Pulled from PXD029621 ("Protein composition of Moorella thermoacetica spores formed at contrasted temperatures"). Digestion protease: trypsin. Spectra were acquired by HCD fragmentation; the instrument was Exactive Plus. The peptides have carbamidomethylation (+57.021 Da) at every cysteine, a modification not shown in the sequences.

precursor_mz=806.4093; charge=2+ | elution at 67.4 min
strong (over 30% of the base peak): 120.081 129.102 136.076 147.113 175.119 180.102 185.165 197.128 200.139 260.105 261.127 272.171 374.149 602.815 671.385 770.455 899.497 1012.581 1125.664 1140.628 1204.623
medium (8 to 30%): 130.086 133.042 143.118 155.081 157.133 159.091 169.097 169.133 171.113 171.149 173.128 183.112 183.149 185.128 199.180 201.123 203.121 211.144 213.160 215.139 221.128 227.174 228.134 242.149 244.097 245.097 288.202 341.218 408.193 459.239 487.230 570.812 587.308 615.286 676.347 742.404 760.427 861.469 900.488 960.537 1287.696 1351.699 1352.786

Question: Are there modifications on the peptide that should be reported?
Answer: Yes, it has oxidation on M2 and oxidation on M5.

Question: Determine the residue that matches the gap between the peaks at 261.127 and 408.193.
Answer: Taking the difference yields 147.066, in agreement with phenylalanine (F), residue mass 147.068.

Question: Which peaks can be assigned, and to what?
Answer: 175.119: y1, 288.202: y2, 760.427: y6, 861.469: y7, 960.537: y8, 1204.623: y10, 602.815: y10^2+, 1351.699: y11, 676.347: y11^2+, 261.127: b2, 408.193: b3, 742.404: y6-H2O, 1140.628: y10-CH4SO, 570.812: y10-CH4SO^2+, 1287.696: y11-CH4SO, 197.128: b2-CH4SO, 487.230: b4-H2O, 120.081: imm(F)

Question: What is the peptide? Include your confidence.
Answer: LM(+15.99)FPM(+15.99)VTTLEEIR
How sure: 0.98

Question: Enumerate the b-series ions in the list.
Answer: b2 and b3.

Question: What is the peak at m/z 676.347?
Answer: m/z 676.347 = y11^2+; the last 11 residues (FPMVTTLEEIR), charge 2+.

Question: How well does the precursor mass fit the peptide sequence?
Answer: Computed m/z 806.4097, giving -0.5 ppm error.